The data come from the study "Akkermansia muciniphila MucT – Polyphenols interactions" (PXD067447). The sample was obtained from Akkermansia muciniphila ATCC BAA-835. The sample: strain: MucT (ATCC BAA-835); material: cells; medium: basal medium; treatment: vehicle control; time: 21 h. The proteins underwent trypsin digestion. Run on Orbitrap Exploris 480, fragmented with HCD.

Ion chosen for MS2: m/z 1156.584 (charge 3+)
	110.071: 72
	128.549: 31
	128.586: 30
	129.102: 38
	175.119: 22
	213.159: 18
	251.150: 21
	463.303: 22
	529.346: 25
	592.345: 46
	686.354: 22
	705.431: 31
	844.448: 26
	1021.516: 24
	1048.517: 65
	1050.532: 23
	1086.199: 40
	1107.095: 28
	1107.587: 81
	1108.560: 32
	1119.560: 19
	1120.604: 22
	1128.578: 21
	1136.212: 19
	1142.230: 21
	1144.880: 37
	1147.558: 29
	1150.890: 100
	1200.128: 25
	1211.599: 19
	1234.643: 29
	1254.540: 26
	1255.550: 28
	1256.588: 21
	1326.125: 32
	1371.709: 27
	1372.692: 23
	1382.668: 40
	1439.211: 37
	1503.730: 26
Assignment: VILHELLDDAADLESFDTVHNYIAEDQIIR, probability 0.90
Mods: none
Intensity explained: 28%
Bonds covered: 10 of 29
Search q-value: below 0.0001
Neutral mass: 3466.730 Da
Residues the ladder does not order: V1-I2, L3-H4, L7-V19, Y22-I23, A24-D26, Q27-I29
Annotation:
110.071  imm. H
175.119  y1
213.159  b2
463.303  b4
529.346  y4
592.345  b5
686.354  y11^2+
705.431  b6
844.448  y7
1120.604  y9
1234.643  y10
1371.709  y11